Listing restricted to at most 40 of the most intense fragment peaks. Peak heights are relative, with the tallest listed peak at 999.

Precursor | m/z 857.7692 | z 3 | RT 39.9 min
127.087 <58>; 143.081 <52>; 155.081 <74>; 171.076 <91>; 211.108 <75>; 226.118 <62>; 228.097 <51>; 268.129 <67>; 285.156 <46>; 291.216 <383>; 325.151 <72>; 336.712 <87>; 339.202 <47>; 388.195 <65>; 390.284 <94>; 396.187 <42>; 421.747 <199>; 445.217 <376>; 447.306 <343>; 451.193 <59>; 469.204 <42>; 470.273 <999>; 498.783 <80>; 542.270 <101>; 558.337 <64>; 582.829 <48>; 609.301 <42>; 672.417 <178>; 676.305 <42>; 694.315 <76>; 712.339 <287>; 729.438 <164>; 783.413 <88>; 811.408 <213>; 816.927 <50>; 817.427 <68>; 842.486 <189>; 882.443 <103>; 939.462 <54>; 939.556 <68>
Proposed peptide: [iTRAQ4plex]-GEGGPP[Oxidation]GVAGPP[Oxidation]GGSGPAGPP[Oxidation]GPQGVK[iTRAQ4plex]
Conf.: 65%
Other candidates: something unlisted - 35%
Neutral mass: 2570.286 Da
Peak labels:
- int. GP-CO, 127.087
- int. P[Oxidation]G-CO, 143.081
- int. GP, 155.081
- int. P[Oxidation]G, 171.076
- int. PP[Oxidation], 211.108
- int. PQ, 226.118
- int. P[Oxidation]GG, 228.097
- int. GPP[Oxidation], 268.129
- int. QGV, 285.156
- y1+, 291.216
- int. GGPP[Oxidation], 325.151
- y5++, 336.712
- b3+, 388.195
- y2+, 390.284
- int. P[Oxidation]GPQ, 396.187
- y7++, 421.747
- b4+, 445.217
- y3+, 447.306
- int. PP[Oxidation]GGSG, 469.204
- y8++, 470.273
- y9++, 498.783
- b5+, 542.270
- y4-NH3+, 558.337
- y11++, 582.829
- y5+, 672.417
- b7+, 712.339
- y6+, 729.438
- a8+, 783.413
- b8+, 811.408
- y17++, 816.927
- y17++ iso1, 817.427
- y7+, 842.486
- b9+, 882.443
- b10+, 939.462

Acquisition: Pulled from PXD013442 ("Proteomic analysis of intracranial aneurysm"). The material is from Homo sapiens. Sample conditions: material: brain vessel tissue; groups in itraq mix: control and three intracranial aneurysm subgroups (pooled). Protease for the digest: trypsin. MS/MS on LTQ Orbitrap, fragmentation by HCD.